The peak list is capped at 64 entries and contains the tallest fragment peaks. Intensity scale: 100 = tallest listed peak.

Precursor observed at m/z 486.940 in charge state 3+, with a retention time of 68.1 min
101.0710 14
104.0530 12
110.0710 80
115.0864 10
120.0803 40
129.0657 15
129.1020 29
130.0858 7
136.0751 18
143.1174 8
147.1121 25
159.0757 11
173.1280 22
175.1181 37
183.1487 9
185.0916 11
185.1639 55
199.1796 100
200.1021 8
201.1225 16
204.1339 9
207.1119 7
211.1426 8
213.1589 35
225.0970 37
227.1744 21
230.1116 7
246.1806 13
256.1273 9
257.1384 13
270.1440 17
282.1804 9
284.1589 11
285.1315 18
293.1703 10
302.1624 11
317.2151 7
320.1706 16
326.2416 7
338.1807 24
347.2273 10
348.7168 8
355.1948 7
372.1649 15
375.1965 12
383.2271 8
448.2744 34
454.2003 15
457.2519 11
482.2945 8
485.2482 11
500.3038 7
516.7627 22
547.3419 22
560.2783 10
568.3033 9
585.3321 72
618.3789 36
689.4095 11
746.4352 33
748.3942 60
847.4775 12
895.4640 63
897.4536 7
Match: LILSHFYPLAER
P(correct): 0.99
Chemical formula: C70H107N17O17 | Calculated monoisotopic mass: 1457.8031 Da
Ions assigned:
199.1796 a2
110.0710 imm. H
585.3321 y5
895.4640 y7
748.3942 y6
120.0803 imm. F
225.0970 int. SH
175.1181 y1
338.1807 int. LSH
173.1280 int. LS-CO
516.7627 y8 2+
227.1744 b2
285.1315 int. HF
136.0751 imm. Y
201.1225 int. LS
320.1706 int. LSH-H2O
372.1649 int. SHF
257.1384 int. HF-CO
375.1965 y3
485.2482 int. LSHF
560.2783 y9 2+
293.1703 y5 2+
282.1804 int. PLA
568.3033 y5-NH3
183.1487 int. PL-CO
211.1426 int. PL
Probably mixed in: VLLSSLTGAAVTTVK, 3+, precursor 487.29. Ions: y1 147.1121, b2 213.1589, y2 246.1806, b3 326.2416, y3 347.2273, y4 448.2744, b5 500.3038, y5 547.3419, y6 618.3789, y8 746.4352, y9 847.4775

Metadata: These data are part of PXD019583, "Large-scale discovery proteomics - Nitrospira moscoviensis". Material from Nitrospira moscoviensis was analysed. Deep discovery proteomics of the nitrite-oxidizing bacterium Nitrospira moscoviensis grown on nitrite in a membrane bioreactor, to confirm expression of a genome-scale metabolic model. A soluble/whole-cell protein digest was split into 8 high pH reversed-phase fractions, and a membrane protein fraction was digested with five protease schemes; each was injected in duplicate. Experimental condition: run type: fraction series; strain: M-1; genome: NZ_CP011801.1; material: cells; medium: NOB mineral salts medium with nitrite; setting: membrane bioreactor, steady state; extract: soluble protein fraction, high pH reversed-phase fractionated; fraction: high pH fraction 7. Digestion enzyme: trypsin. Recorded on Q Exactive.